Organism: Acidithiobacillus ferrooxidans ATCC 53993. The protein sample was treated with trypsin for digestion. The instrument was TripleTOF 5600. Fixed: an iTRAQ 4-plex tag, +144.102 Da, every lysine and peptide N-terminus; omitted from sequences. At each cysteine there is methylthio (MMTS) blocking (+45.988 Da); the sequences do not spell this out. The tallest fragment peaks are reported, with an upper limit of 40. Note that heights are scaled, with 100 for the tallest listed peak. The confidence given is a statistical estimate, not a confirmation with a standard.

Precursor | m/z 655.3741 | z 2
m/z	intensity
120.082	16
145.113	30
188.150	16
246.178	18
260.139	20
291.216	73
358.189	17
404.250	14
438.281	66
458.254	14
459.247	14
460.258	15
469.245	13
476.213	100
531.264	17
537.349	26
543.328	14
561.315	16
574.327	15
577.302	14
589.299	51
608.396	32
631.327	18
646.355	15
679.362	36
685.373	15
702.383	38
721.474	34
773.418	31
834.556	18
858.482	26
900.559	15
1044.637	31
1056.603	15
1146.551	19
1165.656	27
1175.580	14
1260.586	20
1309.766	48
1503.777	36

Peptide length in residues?
9 residues.

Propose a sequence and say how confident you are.
DTDILAVFK (secure, 99%)

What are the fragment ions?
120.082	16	Imm-F
145.113	30	?
188.150	16	?
246.178	18	?
260.139	20	b1
291.216	73	y1
358.189	17	?
404.250	14	?
438.281	66	y2
458.254	14	?
459.247	14	?
460.258	15	?
469.245	13	?
476.213	100	b3
531.264	17	?
537.349	26	y3
543.328	14	?
561.315	16	?
574.327	15	?
577.302	14	?
589.299	51	b4
608.396	32	y4
631.327	18	?
646.355	15	?
679.362	36	?
685.373	15	?
702.383	38	b5
721.474	34	y5
773.418	31	b6
834.556	18	y6
858.482	26	?
900.559	15	?
1044.637	31	?
1056.603	15	?
1146.551	19	?
1165.656	27	?
1175.580	14	?
1260.586	20	?
1309.766	48	prec
1503.777	36	?

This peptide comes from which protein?
Ribulose bisphosphate carboxylase large chain 2 (cbbL2, P0C917), residues 26 to 34 (shared; other genes: 1).

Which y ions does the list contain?
y1, y2, y3, y4, y5 and y6.